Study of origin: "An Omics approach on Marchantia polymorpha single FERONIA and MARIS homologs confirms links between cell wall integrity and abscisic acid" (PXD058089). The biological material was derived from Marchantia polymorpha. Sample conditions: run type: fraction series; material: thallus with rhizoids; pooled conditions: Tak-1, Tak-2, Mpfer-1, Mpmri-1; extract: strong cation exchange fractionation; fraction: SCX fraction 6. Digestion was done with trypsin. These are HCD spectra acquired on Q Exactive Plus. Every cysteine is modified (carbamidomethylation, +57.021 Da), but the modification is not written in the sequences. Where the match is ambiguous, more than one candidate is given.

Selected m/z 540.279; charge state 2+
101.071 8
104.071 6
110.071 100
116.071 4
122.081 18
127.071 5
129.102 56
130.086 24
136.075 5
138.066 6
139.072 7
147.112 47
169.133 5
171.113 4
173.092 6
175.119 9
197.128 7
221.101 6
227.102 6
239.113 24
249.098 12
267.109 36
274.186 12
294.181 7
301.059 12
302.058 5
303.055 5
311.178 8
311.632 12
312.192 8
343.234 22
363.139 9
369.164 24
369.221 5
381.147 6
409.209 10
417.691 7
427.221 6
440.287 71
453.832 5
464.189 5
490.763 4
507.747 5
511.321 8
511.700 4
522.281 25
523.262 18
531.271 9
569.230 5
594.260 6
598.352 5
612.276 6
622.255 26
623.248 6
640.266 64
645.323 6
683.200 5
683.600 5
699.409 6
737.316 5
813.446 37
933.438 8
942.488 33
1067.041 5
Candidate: HENTSAPPVK
Match confidence: 99%
Also possible: n/a
Mods: none; Calculated mass: 1078.5407 Da; Explained intensity: 73%; Backbone bonds with an ion: 9 of 9; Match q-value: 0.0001; Residues the ladder does not order: none
Fragment assignments: imm(H) (110.071); y4 (440.287); b6 (640.266); y1-H2O (129.102); y1 (147.112); y8 (813.446); b2 (267.109); y9 (942.488); b6-H2O (622.255); b7(2+) (369.164); a2 (239.113); y1-NH3 (130.086); y3 (343.234); b6-H2O(2+) (311.632); b2-H2O (249.098); b3-H2O (363.139); precursor-H2O(2+) (531.271); y5 (511.321); b9 (933.438); int. PV (197.128); b8(2+) (417.691); int. PPV (294.181); a6 (612.276); b6-NH3 (623.248); b3 (381.147); y7 (699.409); b7 (737.316); y6 (598.352); int. PV-CO (169.133); b4-H2O (464.189); b5 (569.230)